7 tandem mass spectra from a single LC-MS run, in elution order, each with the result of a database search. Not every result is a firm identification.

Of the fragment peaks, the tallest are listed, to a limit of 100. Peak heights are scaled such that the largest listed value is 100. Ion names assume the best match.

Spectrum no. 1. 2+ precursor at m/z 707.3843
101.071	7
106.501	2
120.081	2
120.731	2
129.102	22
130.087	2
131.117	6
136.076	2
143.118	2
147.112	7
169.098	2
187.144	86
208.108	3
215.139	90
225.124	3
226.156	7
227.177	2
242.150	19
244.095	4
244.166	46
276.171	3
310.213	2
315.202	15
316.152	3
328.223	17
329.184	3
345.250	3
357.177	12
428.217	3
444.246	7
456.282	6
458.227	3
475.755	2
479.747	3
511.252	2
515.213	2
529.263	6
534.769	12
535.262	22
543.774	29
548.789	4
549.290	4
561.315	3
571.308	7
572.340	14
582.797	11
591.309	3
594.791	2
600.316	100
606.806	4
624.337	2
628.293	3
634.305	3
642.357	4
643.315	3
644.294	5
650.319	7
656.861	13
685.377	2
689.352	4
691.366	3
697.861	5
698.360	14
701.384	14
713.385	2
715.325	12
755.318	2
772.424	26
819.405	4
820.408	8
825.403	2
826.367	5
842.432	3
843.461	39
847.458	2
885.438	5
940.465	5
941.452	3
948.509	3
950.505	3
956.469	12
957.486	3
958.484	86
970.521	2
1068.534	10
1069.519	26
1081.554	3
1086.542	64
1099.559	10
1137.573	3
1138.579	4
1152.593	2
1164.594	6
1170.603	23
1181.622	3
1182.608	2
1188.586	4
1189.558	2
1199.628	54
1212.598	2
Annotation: 147.112 (y1 +K) | 244.166 (y2 +P) | 315.202 (y3 +A) | 444.246 (y4 +E) | 572.340 (y5 +K) | 701.384 (y6 +E) | 772.424 (y7 +A) | 843.461 (y8 +A) | 958.484 (y9 +D) | 479.747 (y9^2) | 1086.542 (y10 +Q) | 543.774 (y10^2) | 1199.628 (y11 +L) | 600.316 (y11^2) | 656.861 (y12^2 +L) | 215.139 (b2 +TL) | 328.223 (b3 +L) | 456.282 (b4 +Q) | 571.308 (b5 +D) | 713.385 (b7 +AA) | 842.432 (b8 +E) | 970.521 (b9 +K) | 1099.559 (b10 +E) | 1170.603 (b11 +A) | 129.102 (y1-18) | 130.087 (y1-17) | 226.156 (y2-18) | 940.465 (y9-18) | 941.452 (y9-17) | 1068.534 (y10-18) | 1069.519 (y10-17) | 534.769 (y10-18^2) | 535.262 (y10-17^2) | 1181.622 (y11-18) | 1182.608 (y11-17) | 591.309 (y11-18^2) | 310.213 (b3-18) | 624.337 (b6-18) | 825.403 (b8-17) | 1081.554 (b10-18) | 1152.593 (b11-18) | 187.144 (a2) | 169.098 (internal AP) | 227.177 (internal LL) | 242.150 (internal LQ) | 244.095 (internal QD) | 329.184 (internal AEK) | 357.177 (internal LQD) | 428.217 (internal LQDA) | 458.227 (internal AEKE) | 101.071 (Imm-Q)
Candidate: TLLQDAAEKEAPK
Match confidence: 99%
Lower-ranked matches: none
Precursor mass error: +2.1 ppm
Bonds covered: 12 of 12
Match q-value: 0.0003
Protein: MotA/TolQ/ExbB proton channel (Celly_1826, F0RC15)
Taxon: Cellulophaga lytica
Precursor neutral mass: 1412.754 Da
Order not shown by the fragments: none

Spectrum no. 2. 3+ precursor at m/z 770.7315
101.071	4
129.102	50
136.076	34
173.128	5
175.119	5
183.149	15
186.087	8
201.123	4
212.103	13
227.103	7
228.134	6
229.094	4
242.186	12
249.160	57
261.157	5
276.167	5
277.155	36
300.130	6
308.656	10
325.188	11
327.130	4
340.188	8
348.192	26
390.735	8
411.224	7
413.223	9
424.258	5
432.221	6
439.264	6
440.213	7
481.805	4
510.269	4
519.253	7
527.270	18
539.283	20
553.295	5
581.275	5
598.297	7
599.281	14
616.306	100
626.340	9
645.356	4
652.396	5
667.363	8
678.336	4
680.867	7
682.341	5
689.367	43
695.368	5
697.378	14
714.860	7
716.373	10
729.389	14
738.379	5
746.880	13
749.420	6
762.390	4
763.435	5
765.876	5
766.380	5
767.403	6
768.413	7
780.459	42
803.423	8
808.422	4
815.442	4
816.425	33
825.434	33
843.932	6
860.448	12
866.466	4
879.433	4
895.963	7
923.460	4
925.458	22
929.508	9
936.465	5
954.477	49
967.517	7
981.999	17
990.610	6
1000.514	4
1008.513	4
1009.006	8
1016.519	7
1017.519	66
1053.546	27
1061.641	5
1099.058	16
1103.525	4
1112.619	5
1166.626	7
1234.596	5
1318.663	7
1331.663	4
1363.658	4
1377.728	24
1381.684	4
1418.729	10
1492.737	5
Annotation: 261.157 (y2 +NK) | 432.221 (y4 +GN) | 519.253 (y5 +S) | 616.306 (y6 +P) | 308.656 (y6^2) | 729.389 (y7 +L) | 816.425 (y8 +S) | 929.508 (y9 +L) | 1318.663 (y14) | 765.876 (y16^2 +PN(+0.98)) | 843.932 (y17^2 +R) | 925.458 (y18^2 +Y) | 981.999 (y19^2 +I) | 1017.519 (y20^2 +A) | 1099.058 (y21^2 +Y) | 277.155 (b2 +IY) | 348.192 (b3 +A) | 1381.684 (b13) | 129.102 (y1-18) | 598.297 (y6-18) | 599.281 (y6-17) | 1008.513 (y20-18^2) | 1009.006 (y20-17^2) | 1363.658 (b13-18) | 682.341 (b13-18^2) | 249.160 (a2) | 173.128 (internal SL-28) | 201.123 (internal SL) | 229.094 (internal NN) | 327.130 (internal PN(+0.98)GG) | 136.076 (Imm-Y) | 766.380 (y16^2+i)
Candidate: IYAIYRPN(+0.98)GGSTSLSLPSGNNK
Match confidence: 85%
Lower-ranked matches: none
Precursor mass error: +3.2 ppm
Bonds covered: 14 of 21
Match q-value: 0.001
Protein: Carbohydrate binding family 6 (Celly_3114, F0RDX6)
Taxon: Cellulophaga lytica
Precursor neutral mass: 2309.173 Da
Order not shown by the fragments: P7-N8, G9-S13, G19-N20, N21-K22

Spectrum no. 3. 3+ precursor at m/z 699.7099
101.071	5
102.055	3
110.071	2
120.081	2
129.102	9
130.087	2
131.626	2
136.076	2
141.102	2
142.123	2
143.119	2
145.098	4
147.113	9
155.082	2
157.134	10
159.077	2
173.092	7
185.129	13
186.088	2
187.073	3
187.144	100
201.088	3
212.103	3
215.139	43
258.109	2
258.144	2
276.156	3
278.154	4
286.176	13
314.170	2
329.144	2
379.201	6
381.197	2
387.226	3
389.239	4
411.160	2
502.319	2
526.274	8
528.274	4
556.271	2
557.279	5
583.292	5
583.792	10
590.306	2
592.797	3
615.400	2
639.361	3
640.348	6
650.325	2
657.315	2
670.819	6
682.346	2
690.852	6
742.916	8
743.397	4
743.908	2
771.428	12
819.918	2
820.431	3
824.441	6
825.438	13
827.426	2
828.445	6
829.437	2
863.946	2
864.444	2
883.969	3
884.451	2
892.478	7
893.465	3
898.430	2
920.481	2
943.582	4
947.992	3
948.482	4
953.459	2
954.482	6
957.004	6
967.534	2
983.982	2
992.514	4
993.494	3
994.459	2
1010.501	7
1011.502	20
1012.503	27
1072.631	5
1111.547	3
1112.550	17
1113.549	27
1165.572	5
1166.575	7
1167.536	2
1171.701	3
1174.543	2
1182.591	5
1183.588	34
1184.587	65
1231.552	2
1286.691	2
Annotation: 147.113 (y1 +K) | 276.156 (y2 +E) | 389.239 (y3 +L) | 502.319 (y4 +L) | 615.400 (y5 +I) | 943.582 (y8 +AEK) | 1072.631 (y9 +E) | 1171.701 (y10 +V) | 742.916 (y13^2 +PTD) | 771.428 (y14^2 +G) | 828.445 (y15^2 +N) | 892.478 (y17^2 +GA) | 957.004 (y18^2 +E) | 992.514 (y19^2 +A) | 185.129 (b2 +IA) | 314.170 (b3 +E) | 556.271 (b6 +GAN) | 129.102 (y1-18) | 130.087 (y1-17) | 258.144 (y2-18) | 883.969 (y17-17^2) | 947.992 (y18-18^2) | 948.482 (y18-17^2) | 157.134 (a2) | 286.176 (a3) | 102.055 (Imm-E)
Candidate: IAEGANGPTDVEAEKILLEK
Match confidence: 99%
Lower-ranked matches: none
Precursor mass error: +3.7 ppm
Bonds covered: 14 of 19
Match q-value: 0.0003
Protein: Glutamate dehydrogenase (Celly_1161, F0RFP1)
Taxon: Cellulophaga lytica
Precursor neutral mass: 2096.108 Da
Order not shown by the fragments: G4-A5, P8-D10, A13-K15

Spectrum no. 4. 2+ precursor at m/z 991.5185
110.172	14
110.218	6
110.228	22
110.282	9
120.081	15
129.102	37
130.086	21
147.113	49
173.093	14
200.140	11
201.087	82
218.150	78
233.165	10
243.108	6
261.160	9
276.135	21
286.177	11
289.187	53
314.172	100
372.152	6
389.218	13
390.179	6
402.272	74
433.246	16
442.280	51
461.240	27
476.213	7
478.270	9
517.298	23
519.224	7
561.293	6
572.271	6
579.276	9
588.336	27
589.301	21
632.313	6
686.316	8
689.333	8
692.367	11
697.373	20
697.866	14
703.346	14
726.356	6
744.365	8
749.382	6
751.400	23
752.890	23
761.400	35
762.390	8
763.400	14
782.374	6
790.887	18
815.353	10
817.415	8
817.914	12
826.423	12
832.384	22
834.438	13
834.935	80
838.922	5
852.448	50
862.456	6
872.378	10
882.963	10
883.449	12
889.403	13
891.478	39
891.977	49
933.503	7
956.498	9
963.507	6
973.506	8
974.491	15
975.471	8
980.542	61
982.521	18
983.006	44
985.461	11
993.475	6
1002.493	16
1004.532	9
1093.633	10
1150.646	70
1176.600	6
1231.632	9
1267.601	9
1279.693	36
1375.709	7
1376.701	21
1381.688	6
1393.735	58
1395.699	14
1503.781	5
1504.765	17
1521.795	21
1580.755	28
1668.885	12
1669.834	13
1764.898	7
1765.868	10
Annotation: 147.113 (y1 +K) | 218.150 (y2 +A) | 289.187 (y3 +A) | 402.272 (y4 +L) | 517.298 (y5 +D) | 588.336 (y6 +A) | 751.400 (y7 +Y) | 852.448 (y8 +T) | 980.542 (y9 +K) | 1093.633 (y10 +I) | 1150.646 (y11 +G) | 1279.693 (y12 +E) | 1393.735 (y13 +N) | 697.373 (y13^2) | 1521.795 (y14 +Q) | 761.400 (y14^2) | 834.935 (y15^2 +F) | 891.478 (y16^2 +I) | 201.087 (b2 +AE) | 314.172 (b3 +I) | 461.240 (b4 +F) | 589.301 (b5 +Q) | 703.346 (b6 +N) | 832.384 (b7 +E) | 889.403 (b8 +G) | 1002.493 (b9 +I) | 1231.632 (b11 +KT) | 1580.755 (b14 +YAD) | 790.887 (b14^2) | 1764.898 (b16 +LA) | 129.102 (y1-18) | 130.086 (y1-17) | 200.140 (y2-18) | 834.438 (y8-18) | 963.507 (y9-17) | 1503.781 (y14-18) | 1504.765 (y14-17) | 752.890 (y14-17^2) | 826.423 (y15-17^2) | 882.963 (y16-17^2) | 572.271 (b5-17) | 686.316 (b6-17) | 815.353 (b7-17) | 872.378 (b8-17) | 985.461 (b9-17) | 689.333 (b12-17^2) | 782.374 (b14-17^2) | 173.093 (a2) | 286.177 (a3) | 433.246 (a4) | 974.491 (a9) | 982.521 (prec-18^2) | 983.006 (prec-17^2) | 233.165 (internal IF-28) | 243.108 (internal QN) | 261.160 (internal IF) | 276.135 (internal FQ) | 372.152 (internal QNE) | 389.218 (internal IFQ) | 390.179 (internal FQN) | 519.224 (internal FQNE) | 120.081 (Imm-F) | 891.977 (y16^2+i)
Candidate: AEIFQNEGIKTYADLAAK
Match confidence: 99%
Lower-ranked matches: none
Precursor mass error: +3.4 ppm
Bonds covered: 16 of 17
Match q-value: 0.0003
Protein: Small ribosomal subunit protein uS2 (rpsB, F0RC28)
Taxon: Cellulophaga lytica
Precursor neutral mass: 1981.022 Da
Order not shown by the fragments: A1-E2

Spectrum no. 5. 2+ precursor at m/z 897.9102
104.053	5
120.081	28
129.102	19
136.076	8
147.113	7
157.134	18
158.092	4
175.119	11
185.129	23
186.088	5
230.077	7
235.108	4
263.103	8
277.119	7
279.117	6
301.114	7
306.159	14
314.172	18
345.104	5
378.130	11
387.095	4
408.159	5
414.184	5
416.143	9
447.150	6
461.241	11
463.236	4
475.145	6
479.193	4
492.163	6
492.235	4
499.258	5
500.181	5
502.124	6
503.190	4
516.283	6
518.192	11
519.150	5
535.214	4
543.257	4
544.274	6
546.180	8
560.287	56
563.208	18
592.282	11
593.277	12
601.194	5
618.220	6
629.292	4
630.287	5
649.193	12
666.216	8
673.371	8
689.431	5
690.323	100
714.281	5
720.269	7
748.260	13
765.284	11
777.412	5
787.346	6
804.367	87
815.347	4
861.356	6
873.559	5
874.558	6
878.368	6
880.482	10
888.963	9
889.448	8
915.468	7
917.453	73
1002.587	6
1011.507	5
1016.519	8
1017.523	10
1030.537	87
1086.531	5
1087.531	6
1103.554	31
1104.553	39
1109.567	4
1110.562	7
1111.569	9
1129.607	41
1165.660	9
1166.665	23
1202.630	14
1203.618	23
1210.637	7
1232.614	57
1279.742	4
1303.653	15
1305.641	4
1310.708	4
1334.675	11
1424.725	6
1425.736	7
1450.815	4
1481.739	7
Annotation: 175.119 (y1 +R) | 306.159 (y2 +M) | 593.277 (y5 +TGE) | 690.323 (y6 +P) | 804.367 (y7 +N) | 917.453 (y8 +L) | 1030.537 (y9 +L) | 1129.607 (y10 +V) | 1232.614 (y11 +C) | 1303.653 (y12 +A) | 263.103 (b2 +FD) | 378.130 (b3 +D) | 563.208 (b5 +NA) | 666.216 (b6 +C) | 765.284 (b7 +V) | 878.368 (b8 +L) | 158.092 (y1-17) | 787.346 (y7-17) | 475.145 (b4-17) | 546.180 (b5-17) | 649.193 (b6-17) | 748.260 (b7-17) | 861.356 (b8-17) | 235.108 (a2) | 535.214 (a5) | 186.088 (internal NA) | 230.077 (internal DN) | 301.114 (internal DNA) | 345.104 (internal DDN) | 416.143 (internal DDNA) | 104.053 (Imm-M) | 120.081 (Imm-F)
Candidate: FDDNACVLLNPTGEMR
Match confidence: 90%
Lower-ranked matches: none
Protein: Large ribosomal subunit protein uL14 (rplN, F0RF02)
Taxon: Cellulophaga lytica
Precursor neutral mass: 1793.806 Da

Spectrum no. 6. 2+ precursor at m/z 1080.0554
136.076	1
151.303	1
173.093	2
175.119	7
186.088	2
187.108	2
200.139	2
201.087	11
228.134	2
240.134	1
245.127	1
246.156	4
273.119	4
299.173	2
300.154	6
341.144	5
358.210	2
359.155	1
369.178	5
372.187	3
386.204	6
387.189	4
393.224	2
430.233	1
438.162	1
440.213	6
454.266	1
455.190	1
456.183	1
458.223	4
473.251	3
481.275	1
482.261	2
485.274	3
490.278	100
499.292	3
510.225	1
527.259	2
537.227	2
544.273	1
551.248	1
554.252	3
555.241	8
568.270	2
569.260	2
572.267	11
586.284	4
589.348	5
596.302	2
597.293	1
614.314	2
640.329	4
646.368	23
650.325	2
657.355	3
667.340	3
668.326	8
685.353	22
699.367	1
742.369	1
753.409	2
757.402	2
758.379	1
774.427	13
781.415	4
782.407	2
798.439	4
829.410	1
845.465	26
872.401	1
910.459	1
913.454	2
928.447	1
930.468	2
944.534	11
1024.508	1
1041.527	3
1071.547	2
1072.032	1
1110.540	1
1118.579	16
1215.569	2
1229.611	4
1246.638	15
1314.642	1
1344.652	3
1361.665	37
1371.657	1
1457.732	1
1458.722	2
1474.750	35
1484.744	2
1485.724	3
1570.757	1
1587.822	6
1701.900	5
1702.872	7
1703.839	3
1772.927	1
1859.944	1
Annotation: 175.119 (y1 +R) | 246.156 (y2 +A) | 393.224 (y3 +F) | 490.278 (y4 +P) | 589.348 (y5 +V) | 646.368 (y6 +G) | 774.427 (y7 +Q) | 845.465 (y8 +A) | 944.534 (y9 +V) | 1118.579 (y10 +C[+71.0371]) | 1246.638 (y11 +Q) | 1361.665 (y12 +D) | 1474.750 (y13 +I) | 1587.822 (y14 +I) | 1772.927 (y16 +AN) | 1859.944 (y17 +S) | 930.468 (y17^2) | 201.087 (b2 +AE) | 300.154 (b3 +V) | 387.189 (b4 +S) | 458.223 (b5 +A) | 572.267 (b6 +N) | 685.353 (b7 +I) | 798.439 (b8 +I) | 1041.527 (b10 +DQ) | 1215.569 (b11 +C[+71.0371]) | 1314.642 (b12 +V) | 1570.757 (b15 +AQG) | 473.251 (y4-17) | 757.402 (y7-17) | 1229.611 (y11-17) | 1457.732 (y13-17) | 369.178 (b4-18) | 440.213 (b5-18) | 554.252 (b6-18) | 555.241 (b6-17) | 667.340 (b7-18) | 668.326 (b7-17) | 781.415 (b8-17) | 173.093 (a2) | 430.233 (a5) | 544.273 (a6) | 657.355 (a7) | 1071.547 (prec-17^2) | 186.088 (internal AN) | 187.108 (internal VS) | 200.139 (internal NI-28) | 228.134 (internal NI) | 245.127 (internal PF) | 273.119 (internal SAN) | 299.173 (internal ANI) | 372.187 (internal VSAN) | 386.204 (internal SANI)
Candidate: AEVSANIIDQC[+71.0371]VAQGVPFAR
Match confidence: 90%
Lower-ranked matches: none
Protein: succinate dehydrogenase (Celly_1407, F0RHX0)
Taxon: Cellulophaga lytica
Precursor neutral mass: 2158.096 Da

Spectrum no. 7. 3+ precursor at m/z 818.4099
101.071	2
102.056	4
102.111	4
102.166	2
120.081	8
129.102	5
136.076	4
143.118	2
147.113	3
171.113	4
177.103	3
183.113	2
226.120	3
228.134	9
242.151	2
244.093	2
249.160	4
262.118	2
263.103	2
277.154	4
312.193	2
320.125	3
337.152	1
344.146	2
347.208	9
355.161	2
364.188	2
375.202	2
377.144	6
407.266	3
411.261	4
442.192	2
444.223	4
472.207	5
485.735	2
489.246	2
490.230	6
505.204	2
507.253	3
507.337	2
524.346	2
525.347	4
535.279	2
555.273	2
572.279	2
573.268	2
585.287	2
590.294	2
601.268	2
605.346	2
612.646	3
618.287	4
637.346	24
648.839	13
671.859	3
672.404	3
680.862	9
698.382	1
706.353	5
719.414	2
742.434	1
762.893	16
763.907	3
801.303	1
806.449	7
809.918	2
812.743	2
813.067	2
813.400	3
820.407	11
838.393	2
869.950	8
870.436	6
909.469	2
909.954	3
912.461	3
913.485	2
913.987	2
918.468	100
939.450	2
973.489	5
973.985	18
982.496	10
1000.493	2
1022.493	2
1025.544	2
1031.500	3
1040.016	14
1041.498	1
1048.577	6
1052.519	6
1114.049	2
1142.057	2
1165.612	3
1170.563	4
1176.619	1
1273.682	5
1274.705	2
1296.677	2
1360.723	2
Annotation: 485.735 (y8^2) | 535.279 (y9^2 +V) | 1296.677 (y11 +NI) | 648.839 (y11^2) | 706.353 (y12^2 +D) | 762.893 (y13^2 +L) | 820.407 (y14^2 +D) | 869.950 (y15^2 +V) | 918.468 (y16^2 +P) | 982.496 (y17^2 +Q) | 1040.016 (y18^2 +D) | 1142.057 (y20^2 +GF) | 1170.563 (y21^2 +G) | 171.113 (b2 +LG) | 228.134 (b3 +G) | 375.202 (b4 +F) | 490.230 (b5 +D) | 618.287 (b6 +Q) | 1052.519 (y9-17) | 1165.612 (y10-17) | 909.469 (y16-18^2) | 909.954 (y16-17^2) | 973.489 (y17-18^2) | 973.985 (y17-17^2) | 1031.500 (y18-17^2) | 601.268 (b6-17) | 143.118 (a2) | 347.208 (a4) | 590.294 (a6) | 812.743 (prec-17^3) | 226.120 (internal QP) | 244.093 (internal DQ) | 262.118 (internal GGF) | 263.103 (internal FD) | 320.125 (internal GFD) | 344.146 (internal DLD) | 377.144 (internal GGFD) | 101.071 (Imm-Q) | 102.056 (Imm-E) | 120.081 (Imm-F)
Candidate: LGGFDQPVDLDNIVEINREN(-17.03)GR
Match confidence: 35%
Lower-ranked matches: LGGFDQPVDLDNIVEIN(-17.03)RENGR [35%]
Precursor neutral mass: 2452.208 Da

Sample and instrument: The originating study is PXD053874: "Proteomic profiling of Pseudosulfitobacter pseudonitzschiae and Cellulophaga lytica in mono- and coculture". The study covers Cellulophaga lytica and Pseudosulfitobacter pseudonitzschiae. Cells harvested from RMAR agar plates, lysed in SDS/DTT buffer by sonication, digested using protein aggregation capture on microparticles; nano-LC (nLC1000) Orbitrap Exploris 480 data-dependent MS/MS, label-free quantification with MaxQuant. Sample details: material: cells from agar colonies; medium: RMAR agar (1.2% agar). The protease used was trypsin. Data were collected with HCD fragmentation on Orbitrap Exploris 480.